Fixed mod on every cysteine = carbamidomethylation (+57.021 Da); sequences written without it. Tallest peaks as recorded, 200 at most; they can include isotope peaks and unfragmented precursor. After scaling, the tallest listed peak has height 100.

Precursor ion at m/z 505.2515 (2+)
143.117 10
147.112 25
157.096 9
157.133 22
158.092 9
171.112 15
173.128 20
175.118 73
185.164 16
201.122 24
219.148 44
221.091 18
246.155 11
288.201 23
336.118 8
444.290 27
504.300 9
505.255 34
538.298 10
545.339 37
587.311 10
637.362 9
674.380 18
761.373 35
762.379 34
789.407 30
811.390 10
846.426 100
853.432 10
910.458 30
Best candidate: YGDETGVLR
How sure: near certain, 99%
Modified residues: none | Mass error: +0.8 ppm | Share of listed intensity explained: 48% | Cleavages seen: 7 of 8 | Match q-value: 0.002 | Residues the ladder does not order: G6-V7
Interpreted peaks: [(157.096, "internal GV"), (158.092, "y1-NH3"), (175.118, "y1"), (221.091, "b2"), (288.201, "y2"), (336.118, "b3"), (444.290, "y4"), (545.339, "y5"), (674.380, "y6"), (789.407, "y7"), (846.426, "y8")]

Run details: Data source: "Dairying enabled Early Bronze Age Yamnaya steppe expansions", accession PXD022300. Experimental condition: organism: Homo sapiens; material: dental calculus (ancient). For digestion, trypsin was used. Analysis was carried out on Q Exactive HF.